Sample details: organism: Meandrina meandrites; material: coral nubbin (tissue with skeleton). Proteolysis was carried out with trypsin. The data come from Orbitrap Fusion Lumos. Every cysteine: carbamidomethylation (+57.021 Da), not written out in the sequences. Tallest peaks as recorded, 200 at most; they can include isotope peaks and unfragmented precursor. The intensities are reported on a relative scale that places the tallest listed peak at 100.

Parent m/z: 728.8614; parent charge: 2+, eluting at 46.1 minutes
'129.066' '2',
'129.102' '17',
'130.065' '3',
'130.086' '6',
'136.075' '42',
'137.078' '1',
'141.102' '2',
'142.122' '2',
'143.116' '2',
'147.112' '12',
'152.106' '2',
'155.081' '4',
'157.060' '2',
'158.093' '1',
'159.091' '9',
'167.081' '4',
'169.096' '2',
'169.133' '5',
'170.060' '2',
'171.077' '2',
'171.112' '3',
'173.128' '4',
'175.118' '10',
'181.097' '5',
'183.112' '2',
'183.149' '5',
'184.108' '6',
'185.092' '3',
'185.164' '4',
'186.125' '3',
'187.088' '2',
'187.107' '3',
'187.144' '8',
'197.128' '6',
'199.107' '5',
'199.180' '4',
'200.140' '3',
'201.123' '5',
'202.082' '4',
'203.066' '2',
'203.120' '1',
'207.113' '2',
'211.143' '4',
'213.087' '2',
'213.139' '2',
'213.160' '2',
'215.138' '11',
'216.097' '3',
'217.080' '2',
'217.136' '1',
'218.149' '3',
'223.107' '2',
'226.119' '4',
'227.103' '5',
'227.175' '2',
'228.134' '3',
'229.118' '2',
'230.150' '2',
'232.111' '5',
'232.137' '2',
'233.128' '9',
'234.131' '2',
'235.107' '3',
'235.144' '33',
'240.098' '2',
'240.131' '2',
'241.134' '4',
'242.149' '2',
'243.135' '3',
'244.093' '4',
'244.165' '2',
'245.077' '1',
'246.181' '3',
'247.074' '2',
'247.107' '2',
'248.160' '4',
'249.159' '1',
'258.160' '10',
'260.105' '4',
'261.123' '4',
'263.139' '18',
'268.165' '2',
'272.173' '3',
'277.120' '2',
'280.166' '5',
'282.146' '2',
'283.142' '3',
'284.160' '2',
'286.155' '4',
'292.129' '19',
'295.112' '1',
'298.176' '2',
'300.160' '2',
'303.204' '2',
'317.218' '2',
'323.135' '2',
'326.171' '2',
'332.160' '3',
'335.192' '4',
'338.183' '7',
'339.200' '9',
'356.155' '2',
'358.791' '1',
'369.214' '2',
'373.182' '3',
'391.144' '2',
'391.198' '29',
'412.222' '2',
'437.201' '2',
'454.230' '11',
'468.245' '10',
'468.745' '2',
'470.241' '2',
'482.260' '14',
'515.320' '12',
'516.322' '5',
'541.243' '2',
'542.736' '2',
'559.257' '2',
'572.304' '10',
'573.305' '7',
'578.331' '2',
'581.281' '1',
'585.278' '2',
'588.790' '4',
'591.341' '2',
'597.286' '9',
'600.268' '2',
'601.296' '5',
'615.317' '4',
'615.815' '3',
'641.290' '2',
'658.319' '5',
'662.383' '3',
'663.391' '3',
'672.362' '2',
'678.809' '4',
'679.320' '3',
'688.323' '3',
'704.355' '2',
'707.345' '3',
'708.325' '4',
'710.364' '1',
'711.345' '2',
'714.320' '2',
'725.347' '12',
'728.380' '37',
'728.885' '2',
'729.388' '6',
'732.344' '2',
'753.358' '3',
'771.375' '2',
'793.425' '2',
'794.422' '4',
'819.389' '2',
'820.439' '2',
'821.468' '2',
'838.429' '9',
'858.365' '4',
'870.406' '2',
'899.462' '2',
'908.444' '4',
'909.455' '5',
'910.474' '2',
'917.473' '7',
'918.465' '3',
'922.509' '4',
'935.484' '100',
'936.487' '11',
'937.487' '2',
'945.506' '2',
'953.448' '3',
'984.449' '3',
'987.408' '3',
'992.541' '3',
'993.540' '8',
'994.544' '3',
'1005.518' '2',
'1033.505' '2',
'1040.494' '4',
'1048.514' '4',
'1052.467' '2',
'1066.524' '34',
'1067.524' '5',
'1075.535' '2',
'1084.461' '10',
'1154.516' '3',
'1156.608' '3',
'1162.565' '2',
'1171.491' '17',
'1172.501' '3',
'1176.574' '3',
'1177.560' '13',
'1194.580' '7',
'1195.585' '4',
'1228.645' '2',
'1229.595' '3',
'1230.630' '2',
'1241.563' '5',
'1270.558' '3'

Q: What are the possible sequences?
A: {"VYQMPLQDFSTK": "99%"}

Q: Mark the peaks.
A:
147.112	y1
248.160	y2
335.192	y3
482.260	y4
597.286	y5
725.347	y6
838.429	y7
935.484	y8
468.245	y8²⁺
1066.524	y9
1194.580	y10
679.320	y11²⁺
263.139	b2
391.198	b3
129.102	y1-H2O
130.086	y1-NH3
230.150	y2-H2O
708.325	y6-NH3
917.473	y8-H2O
1048.514	y9-H2O
1176.574	y10-H2O
1177.560	y10-NH3
588.790	y10-H2O²⁺
373.182	b3-H2O
235.144	a2
183.149	internal PL-CO
207.113	internal FS-CO
211.143	internal PL
216.097	internal QD-CO
232.111	internal QM-CO
235.107	internal FS
242.149	internal LQ
244.093	internal QD
260.105	internal QM
292.129	internal YQ
339.200	internal PLQ
454.230	internal PLQD
470.241	internal QMPL
601.296	internal PLQDF
136.075	imm Y
137.078	imm Y isotope
468.745	y8²⁺ isotope
936.487	y8 isotope
937.487	y8 2nd isotope
1067.524	y9 isotope
1195.585	y10 isotope

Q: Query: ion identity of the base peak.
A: The peak at m/z 935.484 is the ion y8, which here means the last 8 residues (PLQDFSTK), charge 1+.